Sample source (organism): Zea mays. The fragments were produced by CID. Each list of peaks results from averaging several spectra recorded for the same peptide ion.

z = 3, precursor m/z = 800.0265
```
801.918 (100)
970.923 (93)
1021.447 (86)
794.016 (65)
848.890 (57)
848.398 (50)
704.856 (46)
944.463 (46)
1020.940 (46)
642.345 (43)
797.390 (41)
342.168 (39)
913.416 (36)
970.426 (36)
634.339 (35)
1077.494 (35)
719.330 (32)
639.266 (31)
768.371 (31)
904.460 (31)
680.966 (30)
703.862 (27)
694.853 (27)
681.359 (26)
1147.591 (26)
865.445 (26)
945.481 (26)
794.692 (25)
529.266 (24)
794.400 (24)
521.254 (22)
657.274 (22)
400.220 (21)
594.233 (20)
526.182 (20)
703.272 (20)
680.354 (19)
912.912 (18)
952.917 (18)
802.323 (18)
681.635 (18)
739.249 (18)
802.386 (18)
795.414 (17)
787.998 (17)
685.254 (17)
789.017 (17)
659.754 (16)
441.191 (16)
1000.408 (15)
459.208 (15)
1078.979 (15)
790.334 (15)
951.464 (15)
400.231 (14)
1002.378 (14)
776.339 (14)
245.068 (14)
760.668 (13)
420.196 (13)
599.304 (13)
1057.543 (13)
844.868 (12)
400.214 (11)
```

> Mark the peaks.
ion	m/z
b2+	245.068
y3+	400.231
b4-H2O+	441.191
b4+	459.208
y4+	529.266
y5+	642.345
y17+++	680.966
b6-H2O+	685.254
y12-H2O++	694.853
b6+	703.272
y12++	703.862
y13++	768.371
precursor-H2O+++	794.016
y6+	802.386
y14++	848.398
y14++ iso1	848.890
y15++	912.912
y15++ iso1	913.416
y16++	970.426
y17++	1020.940
y17++ iso1	1021.447
y18++	1077.494

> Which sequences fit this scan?
  EDLTDEC(+57.02)EPHGSLLC(+57.02)LEQPR, probability 99%